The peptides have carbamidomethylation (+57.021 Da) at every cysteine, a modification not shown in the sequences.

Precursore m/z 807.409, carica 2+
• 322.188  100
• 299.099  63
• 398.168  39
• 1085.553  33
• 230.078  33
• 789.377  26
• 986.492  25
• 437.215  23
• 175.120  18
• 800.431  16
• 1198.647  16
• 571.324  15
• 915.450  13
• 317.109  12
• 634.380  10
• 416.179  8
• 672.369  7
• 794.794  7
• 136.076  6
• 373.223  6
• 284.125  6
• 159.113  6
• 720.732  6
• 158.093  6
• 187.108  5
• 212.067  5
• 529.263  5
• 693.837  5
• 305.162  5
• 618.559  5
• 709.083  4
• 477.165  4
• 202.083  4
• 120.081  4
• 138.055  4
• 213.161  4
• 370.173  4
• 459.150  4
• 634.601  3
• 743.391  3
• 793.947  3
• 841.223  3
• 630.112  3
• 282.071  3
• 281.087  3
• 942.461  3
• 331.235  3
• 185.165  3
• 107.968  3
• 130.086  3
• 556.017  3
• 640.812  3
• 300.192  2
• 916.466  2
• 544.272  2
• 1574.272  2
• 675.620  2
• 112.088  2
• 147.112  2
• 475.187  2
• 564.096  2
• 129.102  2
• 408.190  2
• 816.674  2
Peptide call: NDSVIVADQTPTPTR - 99%
Formula: C67H112N20O26; Intensity explained: 55%; Bond coverage: 11 of 14; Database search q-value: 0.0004; From protein: Cyclic AMP-dependent transcription factor ATF-2 (ATF2, P15336); Taxon: Homo sapiens; Precursor neutral mass: 1612.803 Da
Marked peaks: 175.120: y1, 373.223: y3, 571.324: y5, 672.369: y6, 800.431: y7, 915.450: y8, 986.492: y9, 1085.553: y10, 1198.647: y11, 230.078: b2, 317.109: b3, 416.179: b4, 529.263: b5, 942.461: b9, 158.093: y1-NH3, 212.067: b2-H2O, 299.099: b3-H2O, 398.168: b4-H2O, 202.083: a2, 159.113: int SV-CO, 185.165: int VI-CO, 187.108: int SV, 213.161: int VI, 300.192: int SVI, 112.088: imm(R-NH3)

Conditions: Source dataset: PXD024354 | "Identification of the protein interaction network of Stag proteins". The sample originates from Homo sapiens. The study maps chromatin-bound STAG1 (SA1) interaction partners in HCT116 cells with and without acute auxin-induced RAD21 (cohesin) degradation. SA1 immunoprecipitations from untreated, auxin-treated, control siRNA and SA1 siRNA cells, plus IgG mock pulldowns, were compared by label-free quantification in three biological replicates. The sample: strain: HCT116 RAD21-mAID-mClover OsTIR1; material: chromatin-bound protein immunoprecipitate. Digest: trypsin. Measurements were performed with Q Exactive as the instrument. Multiply charged fragments may be listed at their singly charged m/z, since the data were charge-deconvoluted.